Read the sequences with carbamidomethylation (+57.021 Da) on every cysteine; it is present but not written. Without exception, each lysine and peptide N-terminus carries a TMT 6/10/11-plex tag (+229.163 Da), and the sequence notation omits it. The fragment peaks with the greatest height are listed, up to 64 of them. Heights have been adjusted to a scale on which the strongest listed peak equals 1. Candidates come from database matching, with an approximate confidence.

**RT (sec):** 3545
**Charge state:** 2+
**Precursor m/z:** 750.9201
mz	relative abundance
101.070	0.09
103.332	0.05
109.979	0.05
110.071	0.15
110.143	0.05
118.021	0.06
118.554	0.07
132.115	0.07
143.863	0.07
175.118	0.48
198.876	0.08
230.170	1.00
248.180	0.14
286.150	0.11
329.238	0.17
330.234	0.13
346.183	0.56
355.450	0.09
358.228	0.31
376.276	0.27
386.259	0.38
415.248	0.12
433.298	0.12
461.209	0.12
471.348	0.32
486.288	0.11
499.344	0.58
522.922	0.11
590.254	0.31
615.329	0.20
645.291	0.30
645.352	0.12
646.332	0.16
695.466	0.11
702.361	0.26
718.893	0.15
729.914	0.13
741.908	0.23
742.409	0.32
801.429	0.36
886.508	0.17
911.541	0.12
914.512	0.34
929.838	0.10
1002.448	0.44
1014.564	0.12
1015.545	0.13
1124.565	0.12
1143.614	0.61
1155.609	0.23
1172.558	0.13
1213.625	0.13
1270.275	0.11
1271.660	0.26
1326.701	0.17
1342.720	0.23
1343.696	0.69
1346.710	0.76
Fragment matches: 175.118 -> y1+, 886.508 -> y8+, 1015.545 -> y9+, 1143.614 -> y11+, 358.228 -> b1+, 415.248 -> b2+, 486.288 -> b3+, 615.329 -> b4+, 702.361 -> b5+, 801.429 -> b6+, 914.512 -> b7+, 1213.625 -> b10+, 330.234 -> a1+, 741.908 -> prec-H2O++, 742.409 -> prec-NH3++, 101.070 -> imm. Q, 230.170 -> cleaved tag
Candidate sequences: {"QGAESVLQNGLR": "99%"}
Modified residues: only the fixed ones | Elemental formula: C60[13C]4H110N19[15N]O21 | Calculated monoisotopic mass: 1499.8259 Da | Mass error: -0.2 ppm | Backbone bonds with an ion: 9 of 11 | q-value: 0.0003 | Protein: Solute carrier family 5 member 12 (SLC5A12, A0ABI7XJU8) | Location: 580-591

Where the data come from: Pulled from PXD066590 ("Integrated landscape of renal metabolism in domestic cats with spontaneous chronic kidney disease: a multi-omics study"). Organism: Felis catus. Recorded for this sample: material: kidney cortex. Protein digestion was performed with trypsin. Spectrometer: Orbitrap Fusion Lumos.